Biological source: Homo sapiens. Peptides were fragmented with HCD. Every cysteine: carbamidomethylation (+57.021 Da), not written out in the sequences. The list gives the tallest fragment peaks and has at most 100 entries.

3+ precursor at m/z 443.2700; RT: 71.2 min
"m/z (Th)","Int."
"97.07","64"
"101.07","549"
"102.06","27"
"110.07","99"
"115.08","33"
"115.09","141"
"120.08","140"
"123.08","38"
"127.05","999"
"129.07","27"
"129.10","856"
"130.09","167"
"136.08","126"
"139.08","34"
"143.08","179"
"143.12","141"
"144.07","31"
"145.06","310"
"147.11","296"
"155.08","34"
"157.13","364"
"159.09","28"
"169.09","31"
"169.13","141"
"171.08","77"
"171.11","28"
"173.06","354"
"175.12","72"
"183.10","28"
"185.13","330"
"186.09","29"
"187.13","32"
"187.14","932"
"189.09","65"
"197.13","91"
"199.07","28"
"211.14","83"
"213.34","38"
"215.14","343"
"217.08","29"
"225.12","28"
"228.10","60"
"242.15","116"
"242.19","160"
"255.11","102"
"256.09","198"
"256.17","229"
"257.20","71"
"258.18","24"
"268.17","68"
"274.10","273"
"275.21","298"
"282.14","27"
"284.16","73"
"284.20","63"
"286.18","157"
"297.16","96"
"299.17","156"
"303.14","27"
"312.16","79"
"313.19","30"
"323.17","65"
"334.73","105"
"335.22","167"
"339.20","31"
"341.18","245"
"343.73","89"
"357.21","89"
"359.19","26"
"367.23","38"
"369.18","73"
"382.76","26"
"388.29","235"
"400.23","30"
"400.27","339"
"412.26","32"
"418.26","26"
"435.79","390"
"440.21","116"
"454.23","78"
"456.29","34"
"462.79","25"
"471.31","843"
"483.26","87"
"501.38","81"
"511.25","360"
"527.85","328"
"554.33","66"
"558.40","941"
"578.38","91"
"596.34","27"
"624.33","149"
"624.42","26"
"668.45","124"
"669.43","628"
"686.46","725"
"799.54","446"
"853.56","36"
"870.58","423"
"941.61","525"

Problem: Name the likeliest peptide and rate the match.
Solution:
* GDTLAAIQGLLKK: firm

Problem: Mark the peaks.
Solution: y1 +K at 147.11 | y2 +K at 275.21 | y3 +L at 388.29 | y4 +L at 501.38 | y5 +G at 558.40 | y6 +Q at 686.46 | y6²⁺ at 343.73 | y7 +I at 799.54 | y7²⁺ at 400.27 | y8 +A at 870.58 | y8²⁺ at 435.79 | y9 +A at 941.61 | y9²⁺ at 471.31 | y10²⁺ +L at 527.85 | y11²⁺ +T at 578.38 | b2 +GD at 173.06 | b3 +T at 274.10 | y1-H2O at 129.10 | y1-NH3 at 130.09 | y2-H2O at 257.20 | y2-NH3 at 258.18 | y6-NH3 at 669.43 | y6-NH3²⁺ at 335.22 | y8-NH3 at 853.56 | y9-NH3²⁺ at 462.79 | b3-H2O at 256.09 | b4-H2O at 369.18 | b5-H2O at 440.21 | b6-H2O at 511.25 | b7-H2O at 624.33 | a2 at 145.06 | internal-AA-CO at 115.09 | internal-AA at 143.08 | internal-GL-CO at 143.12 | internal-LA-CO at 157.13 | internal-GL at 171.11 | internal-LA at 185.13 | internal-QG at 186.09 | internal-TL-CO at 187.14 | internal-DT-CO at 189.09 | internal-TL-H2O at 197.13 | internal-DT-H2O at 199.07 | internal-TL at 215.14 | internal-DT at 217.08 | internal-IQ at 242.15 | internal-LK at 242.19 | internal-LAA at 256.17 | internal-TLA-H2O at 268.17 | internal-GLL at 284.20 | internal-TLA at 286.18 | internal-IQG at 299.17 | internal-AIQ at 313.19 | internal-TLAA at 357.21 | internal-IQGL at 412.26 | imm(Q) at 101.07

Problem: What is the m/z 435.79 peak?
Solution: Identity of m/z 435.79: y8²⁺ - the last 8 residues (AIQGLLKK), charge 2+.

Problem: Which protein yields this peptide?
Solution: Spectrin alpha chain, non-erythrocytic 1 (SPTAN1, Q13813), residues 1899 to 1911.